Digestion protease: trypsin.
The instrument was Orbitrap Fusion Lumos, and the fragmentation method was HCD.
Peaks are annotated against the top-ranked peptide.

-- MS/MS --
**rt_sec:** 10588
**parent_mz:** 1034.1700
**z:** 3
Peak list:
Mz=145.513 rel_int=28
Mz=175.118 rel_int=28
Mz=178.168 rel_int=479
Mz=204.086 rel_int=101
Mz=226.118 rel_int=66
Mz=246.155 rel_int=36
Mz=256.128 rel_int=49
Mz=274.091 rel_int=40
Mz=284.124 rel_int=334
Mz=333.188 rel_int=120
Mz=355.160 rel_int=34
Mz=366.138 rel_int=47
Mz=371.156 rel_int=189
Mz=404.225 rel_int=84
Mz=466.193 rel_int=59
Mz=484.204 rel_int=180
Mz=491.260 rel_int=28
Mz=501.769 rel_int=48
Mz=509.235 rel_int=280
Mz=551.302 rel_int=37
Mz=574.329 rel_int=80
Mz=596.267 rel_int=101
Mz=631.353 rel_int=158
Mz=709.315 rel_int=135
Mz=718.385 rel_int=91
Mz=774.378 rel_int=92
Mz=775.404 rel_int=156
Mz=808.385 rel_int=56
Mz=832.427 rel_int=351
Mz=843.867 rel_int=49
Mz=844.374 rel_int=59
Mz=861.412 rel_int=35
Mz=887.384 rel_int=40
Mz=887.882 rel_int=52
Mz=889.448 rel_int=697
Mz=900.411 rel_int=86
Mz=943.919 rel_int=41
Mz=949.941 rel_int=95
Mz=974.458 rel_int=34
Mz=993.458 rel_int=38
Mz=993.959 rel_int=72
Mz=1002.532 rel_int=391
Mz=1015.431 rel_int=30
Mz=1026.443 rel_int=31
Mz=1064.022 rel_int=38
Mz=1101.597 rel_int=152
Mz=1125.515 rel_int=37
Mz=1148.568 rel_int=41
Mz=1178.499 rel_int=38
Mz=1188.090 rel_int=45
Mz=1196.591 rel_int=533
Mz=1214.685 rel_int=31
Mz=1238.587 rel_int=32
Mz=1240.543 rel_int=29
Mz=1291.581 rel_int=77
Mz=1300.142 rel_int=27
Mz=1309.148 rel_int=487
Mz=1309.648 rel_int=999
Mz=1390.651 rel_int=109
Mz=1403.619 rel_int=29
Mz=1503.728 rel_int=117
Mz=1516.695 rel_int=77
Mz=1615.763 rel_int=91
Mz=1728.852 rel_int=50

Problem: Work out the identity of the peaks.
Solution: y1 +R = 175.118; y2 +A = 246.155; y3 +S = 333.188; y4 +A = 404.225; y6 +GL = 574.329; y7 +G = 631.353; y8 +S = 718.385; y9 +G = 775.404; y10 +G = 832.427; y11 +G = 889.448; y12 +I = 1002.532; y12++ = 501.769; y13 +V = 1101.597; y13++ = 551.302; y14 +L = 1214.685; y22++ = 1064.022; y25++ +PPA = 1196.591; y27++ +PQ = 1309.148; b4 = 355.160; b5 +E = 484.204; b7 +PQ = 709.315; b10 +PPA = 974.458; y25-NH3++ = 1188.090; y27-H2O++ = 1300.142; b5-H2O = 466.193; internal-PQ = 226.118; internal-PGE = 284.124; internal-SPGE = 371.156; internal-PQPPA = 491.260; internal-PGEPQ = 509.235; y27++ M+1 = 1309.648

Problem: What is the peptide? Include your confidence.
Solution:
1. (ac)-ASPGEPQPPAPDTSSFDYLVIGGGSGGLASAR, probability 0.99

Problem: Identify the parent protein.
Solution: Glutathione reductase, mitochondrial (Gsr, P47791, Mus musculus), residues 28 to 59.